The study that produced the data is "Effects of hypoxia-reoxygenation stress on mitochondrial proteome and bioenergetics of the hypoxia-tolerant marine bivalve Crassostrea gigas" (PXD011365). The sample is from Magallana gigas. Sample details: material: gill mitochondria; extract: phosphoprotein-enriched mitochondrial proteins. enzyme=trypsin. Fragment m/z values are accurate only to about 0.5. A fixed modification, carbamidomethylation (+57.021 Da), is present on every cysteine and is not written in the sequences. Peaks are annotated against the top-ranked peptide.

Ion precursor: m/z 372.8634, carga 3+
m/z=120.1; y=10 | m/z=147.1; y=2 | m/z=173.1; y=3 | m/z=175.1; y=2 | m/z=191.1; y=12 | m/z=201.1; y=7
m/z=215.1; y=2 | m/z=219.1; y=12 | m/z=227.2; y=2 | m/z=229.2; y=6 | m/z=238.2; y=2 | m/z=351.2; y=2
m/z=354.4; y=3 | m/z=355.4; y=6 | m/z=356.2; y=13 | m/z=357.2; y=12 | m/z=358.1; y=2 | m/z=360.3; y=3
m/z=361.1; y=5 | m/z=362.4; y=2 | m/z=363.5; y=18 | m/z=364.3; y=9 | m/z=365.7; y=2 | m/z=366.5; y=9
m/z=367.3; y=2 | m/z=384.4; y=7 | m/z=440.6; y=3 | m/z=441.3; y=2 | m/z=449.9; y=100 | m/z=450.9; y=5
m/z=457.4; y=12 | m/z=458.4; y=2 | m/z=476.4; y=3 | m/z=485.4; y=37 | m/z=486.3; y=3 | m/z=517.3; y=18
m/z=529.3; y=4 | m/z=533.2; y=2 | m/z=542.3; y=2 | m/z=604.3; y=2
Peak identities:
147.1: y1 +K
604.3: y5
384.4: y6^2 +Y
449.9: y7^2 +M
485.4: y8^2 +A
219.1: b2 +FA
356.2: y3-H2O
201.1: b2-H2O
191.1: a2
120.1: imm(F)
Matches:
* FAMYETVKK, 0.99
PTMs: none
Chemical formula: C52H81N11O14S
Intensity explained: 58%
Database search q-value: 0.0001